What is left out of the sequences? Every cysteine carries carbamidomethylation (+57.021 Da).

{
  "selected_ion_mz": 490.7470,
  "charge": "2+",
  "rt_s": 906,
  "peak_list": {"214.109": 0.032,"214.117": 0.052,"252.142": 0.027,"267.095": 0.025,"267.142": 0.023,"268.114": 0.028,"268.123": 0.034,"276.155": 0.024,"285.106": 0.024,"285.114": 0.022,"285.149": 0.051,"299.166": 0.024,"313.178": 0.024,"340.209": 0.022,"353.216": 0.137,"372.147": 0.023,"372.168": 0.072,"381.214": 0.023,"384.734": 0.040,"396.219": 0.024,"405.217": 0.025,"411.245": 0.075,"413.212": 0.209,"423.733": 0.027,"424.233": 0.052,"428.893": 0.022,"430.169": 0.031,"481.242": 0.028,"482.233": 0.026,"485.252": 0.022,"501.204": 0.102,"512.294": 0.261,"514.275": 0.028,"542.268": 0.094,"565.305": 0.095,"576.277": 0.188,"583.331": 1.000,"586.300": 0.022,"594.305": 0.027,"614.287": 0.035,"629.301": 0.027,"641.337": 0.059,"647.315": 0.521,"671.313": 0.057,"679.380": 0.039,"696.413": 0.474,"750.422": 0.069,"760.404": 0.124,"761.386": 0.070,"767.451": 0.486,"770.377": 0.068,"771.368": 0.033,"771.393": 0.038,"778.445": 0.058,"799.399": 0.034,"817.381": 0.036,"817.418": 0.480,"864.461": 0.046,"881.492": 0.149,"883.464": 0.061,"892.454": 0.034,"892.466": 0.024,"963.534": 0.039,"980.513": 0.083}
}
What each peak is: 276.155 is y2 | 413.212 is y3 | 576.277 is y4 | 647.315 is y5 | 760.404 is y6 | 817.418 is y7 | 405.217 is b4 | 629.301 is y5-18 | 799.399 is y7-18 | 482.233 is parent-17(2+) | 372.168 is int(AYH) | 430.169 is int(YHE) | 485.252 is int(IAYH)
Ranking:
1. YGIAYHEK [99%]
Calculated monoisotopic mass: 979.4763 Da
Share of listed intensity explained: 29%
Bonds covered: 6 of 7
Taxon: Caulobacter vibrioides
Measured neutral mass: 979.479 Da
Residues whose order the peaks leave open: E7-K8
Further peaks fit a co-eluting peptide: VNAIATVHR (2+, m/z 490.79): 214.117 is b2 | 411.245 is y3 | 512.294 is y4 | 583.331 is y5 | 696.413 is y6 | 767.451 is y7 | 881.492 is y8

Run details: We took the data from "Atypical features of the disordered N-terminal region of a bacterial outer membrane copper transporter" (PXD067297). Organism of origin: Caulobacter vibrioides NA1000. Sample conditions: strain: NA1000; medium: PYE. The protease used was trypsin. Instrument of acquisition: timsTOF Pro.